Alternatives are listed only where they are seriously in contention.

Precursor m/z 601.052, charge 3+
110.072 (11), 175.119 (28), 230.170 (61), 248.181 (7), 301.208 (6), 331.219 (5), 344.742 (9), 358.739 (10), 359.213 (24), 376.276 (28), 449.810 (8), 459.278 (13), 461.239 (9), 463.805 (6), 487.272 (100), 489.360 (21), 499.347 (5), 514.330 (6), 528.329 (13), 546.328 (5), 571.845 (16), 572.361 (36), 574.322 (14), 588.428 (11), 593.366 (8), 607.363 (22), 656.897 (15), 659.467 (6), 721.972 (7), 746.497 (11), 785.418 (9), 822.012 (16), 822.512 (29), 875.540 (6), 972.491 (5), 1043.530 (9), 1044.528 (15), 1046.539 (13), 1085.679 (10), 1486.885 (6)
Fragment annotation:
| m/z | ion |
|---|---|
| 230.170 | cleaved tag |
| 331.219 | a1 |
| 358.739 | b2 2+ |
| 359.213 | b1 |
| 376.276 | y1 |
| 463.805 | b4 2+ |
| 489.360 | y2 |
| 528.329 | b5 2+ |
| 571.845 | b6 2+ |
| 588.428 | y3 |
| 607.363 | b7 2+ |
| 656.897 | b8 2+ |
| 659.467 | y4 |
| 721.972 | y9 2+ |
| 746.497 | y5 |
| 875.540 | y6 |
| 1085.679 | y8 |
Plausible peptides:
- (+229.16)-EK(+229.16)PIESAVIK(+229.16) (secure, 99%)
PTMs: a TMT 6/10/11-plex tag on the N-terminus, a TMT 6/10/11-plex tag on K2 and a TMT 6/10/11-plex tag on K10
Chemical formula: C74[13C]12H148N15[15N]3O22
Monoisotopic mass: 1800.1329 Da
Cleavages seen: 8 of 9

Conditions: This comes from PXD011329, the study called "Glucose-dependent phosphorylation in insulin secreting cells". Source organism: Rattus norvegicus. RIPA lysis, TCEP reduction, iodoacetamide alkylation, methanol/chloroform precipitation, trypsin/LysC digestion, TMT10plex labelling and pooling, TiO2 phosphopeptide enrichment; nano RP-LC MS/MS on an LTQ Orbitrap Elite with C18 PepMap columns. The sample: strain: INS-1E; material: cell lysate; medium: Krebs-Ringer bicarbonate HEPES buffer; multiplexed conditions: high glucose 16.7 mM and low glucose 2.5 mM at 5, 30 and 60 min. Proteolytic enzyme: trypsin. Which instrument? LTQ Orbitrap Elite.